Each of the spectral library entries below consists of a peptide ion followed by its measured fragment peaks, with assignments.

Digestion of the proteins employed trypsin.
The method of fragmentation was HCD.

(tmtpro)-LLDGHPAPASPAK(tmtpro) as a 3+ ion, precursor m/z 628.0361
110.0707 [47] "imm(H)"
141.1015 [12] "internal PA-CO"
157.0964 [1] "internal SP-CO"
167.0919 [5] "internal GH-CO"
169.0962 [22] "internal PA"
175.1180 [2]
185.0910 [3] "internal SP"
195.0864 [4] "internal GH"
230.1688 [9]
235.1176 [4] "internal HP"
238.1171 [8] "internal PAS-H2O"
240.1330 [1] "internal APA"
256.1276 [22] "internal PAS"
266.1483 [4] "internal PAP"
288.1439 [4]
292.1388 [1] "internal GHP"
305.2127 [9] "tag ion"
306.1544 [4] "internal HPA"
309.1542 [1]
310.2069 [16] "y3++"
321.2076 [3]
323.2229 [3]
337.1850 [4] "internal PAPA"
344.7175 [6] "y4-H2O++"
353.7221 [12] "y4++"
363.1757 [4] "internal GHPA"
388.2856 [4]
390.2450 [2]
390.3016 [5] "a1"
396.2217 [2]
397.7441 [6]
406.2068 [2]
406.2484 [2]
406.7491 [63]
411.7404 [2] "b5-H2O++"
418.2965 [15] "b1"
420.2445 [3]
420.7463 [85] "b5++"
424.2170 [6] "internal PAPAS"
428.7619 [3] "y6-H2O++"
437.7672 [20] "y6++"
447.2784 [1]
451.3174 [34] "y1"
455.2748 [4]
469.2725 [24] "b6++"
473.2858 [2] "y7++"
484.7281 [7]
485.2297 [9]
490.7935 [17]
495.7859 [2] "b7-H2O++"
504.2903 [2]
504.7908 [39] "b7++"
521.8117 [6] "y8++"
522.3541 [15] "y2"
531.3798 [9] "b2"
548.4062 [2]
570.3220 [2]
588.8358 [6] "b9++"
595.3041 [13]
618.4042 [4]
618.8538 [3] "y10++"
619.4066 [100] "y3"
623.3456 [5] "b10-H2O++"
632.3495 [2] "b10++"
645.3656 [3]
646.4061 [36] "b3"
663.4328 [4]
685.3690 [2]
688.4275 [4] "y4-H2O"
702.4241 [3]
703.4270 [93] "b4"
706.4381 [40] "y4"
718.4059 [2]
719.4105 [2]
725.3169 [3]
777.4747 [16] "y5"
796.4955 [5]
812.4898 [33] "a5"
813.8889 [4]
815.4544 [3]
822.4748 [2] "b5-H2O"
827.4714 [2]
839.4816 [3]
840.4846 [54] "b5"
852.4548 [2]
856.5167 [3] "y6-H2O"
860.9818 [2]
861.4831 [2]
862.9888 [2]
863.4899 [7]
873.5237 [3]
874.5263 [84] "y6"
887.4984 [2]
937.5374 [3] "b6"
945.5630 [8] "y7"
980.5778 [4] "a7"
1008.5736 [10] "b7"
1042.6151 [13] "y8"
1569.8522 [2]
1571.8561 [2]
Match confidence: high, 99%

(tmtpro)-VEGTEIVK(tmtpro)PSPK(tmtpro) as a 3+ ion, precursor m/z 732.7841
169.0961 [3]
169.1325 [4]
175.1179 [4]
230.1687 [28]
232.1755 [3]
248.1922 [4]
283.1383 [4]
305.2126 [28] "tag ion"
323.2229 [7]
349.1842 [5]
376.2494 [9]
376.2859 [7] "a1"
382.7256 [6]
388.2856 [15]
401.2121 [5]
404.2808 [35] "b1"
418.2962 [3]
451.3171 [37] "y1"
461.2657 [4]
461.3016 [4]
463.2810 [4]
477.2964 [3]
533.3229 [6] "b2"
548.3699 [28] "y2"
550.3116 [5]
552.3647 [13]
554.8673 [9]
555.3690 [19]
564.4004 [3]
576.3286 [4]
582.8799 [7] "y5++"
588.3657 [4]
631.4062 [4]
632.4145 [4] "y6++"
635.4001 [4] "y3"
646.9228 [4]
649.3287 [3]
649.3809 [6]
659.4016 [21]
661.9050 [5]
667.3892 [6]
674.9050 [28]
676.3660 [3]
677.3744 [7]
683.8497 [50]
683.9120 [60]
691.3900 [4] "b4"
692.8557 [5]
692.9157 [20]
699.4359 [5]
699.7714 [56]
700.1057 [100]
705.7747 [12]
706.4009 [9]
708.1462 [4]
718.9480 [4]
720.8818 [3]
763.4391 [5]
764.4424 [42]
805.4680 [6]
806.4722 [9]
820.4333 [13] "b5"
824.9897 [3] "b10++"
833.0071 [4]
845.4631 [5]
897.0378 [3] "y11++"
919.5551 [5]
933.5152 [10] "b6"
941.5322 [7]
953.6091 [6]
962.0828 [4]
968.5846 [6]
969.0860 [9]
970.5898 [19]
971.0918 [27]
979.5958 [3]
980.0961 [5]
984.0842 [4]
987.5718 [7]
988.5773 [14]
1018.0947 [6]
1018.6006 [11]
1020.1046 [18]
1032.5826 [12] "b7"
1110.7291 [4]
1164.7521 [5] "y5"
1191.6816 [4]
1193.6814 [3]
1194.6848 [4]
1209.6868 [3]
1210.6919 [4]
1211.5740 [6]
1211.6931 [6]
1309.7679 [5]
1783.0414 [4]
1785.0521 [5]
1787.0594 [6]
1789.0613 [6]
1883.0658 [4]
1886.0896 [4]
Match confidence: high, 99%

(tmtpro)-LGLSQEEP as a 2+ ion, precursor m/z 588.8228
101.0704 [9] "imm(Q)"
102.0544 [26] "imm(E)"
105.0653 [3]
110.0706 [10]
116.0699 [100] "y1"
120.0800 [5]
136.0748 [7]
156.0758 [3]
167.0803 [3]
169.0961 [4]
175.1178 [6]
181.0594 [3]
181.0960 [3]
195.0752 [3]
198.0860 [8] "internal SQ-H2O"
209.0908 [3]
213.0856 [5]
216.0965 [17] "internal SQ"
227.1012 [46] "y2-H2O"
230.1687 [11]
231.0960 [5] "internal EE-CO"
240.0962 [5] "internal QE-H2O"
241.0803 [28] "internal EE-H2O"
245.1117 [4] "y2"
258.1068 [11] "internal QE"
259.0908 [16] "internal EE"
280.7065 [4]
288.2012 [8]
294.7039 [11]
300.1169 [3]
305.2126 [18] "tag ion"
321.2071 [4]
323.2228 [13]
328.1118 [10]
329.2143 [25]
337.7272 [6]
338.1648 [6]
338.2192 [14]
338.7084 [6]
345.1381 [9] "internal SQE"
352.1112 [4]
353.1796 [3]
367.0678 [7]
369.1381 [4] "internal QEE-H2O"
369.2225 [5]
370.1224 [4]
376.2501 [3]
387.1491 [4] "internal QEE"
388.2858 [14]
390.3015 [7] "a1"
393.2446 [8]
402.2481 [3]
418.2963 [38] "b1"
420.2390 [4]
435.2541 [3]
439.1436 [3]
449.2511 [5]
451.3170 [26]
457.1534 [3]
457.7642 [4]
458.9170 [4]
459.2513 [3]
459.7386 [4]
466.7695 [12]
475.3170 [68] "b2"
490.2919 [3]
495.2747 [3]
532.3395 [3]
538.3494 [7]
539.8262 [12]
548.3695 [10]
550.3856 [4]
550.7908 [3]
560.4061 [21] "a3"
562.3499 [3]
579.3013 [3]
579.3593 [5]
619.3488 [11]
647.4374 [18] "a4"
657.4218 [31] "b4-H2O"
667.3696 [4]
675.3226 [12]
675.4318 [65] "b4"
676.4100 [12]
676.8904 [3]
677.3755 [3]
692.4595 [5]
757.4841 [3]
774.3909 [5]
775.4948 [8] "a5"
785.4794 [18] "b5-H2O"
790.4031 [4]
791.4507 [5]
803.4894 [51] "b5"
904.5359 [12] "a6"
915.5048 [4] "b6-NH3"
932.5309 [56] "b6"
1033.5775 [15] "a7"
1044.5476 [3] "b7-NH3"
1061.5720 [58] "b7"
Match confidence: fairly high, 95%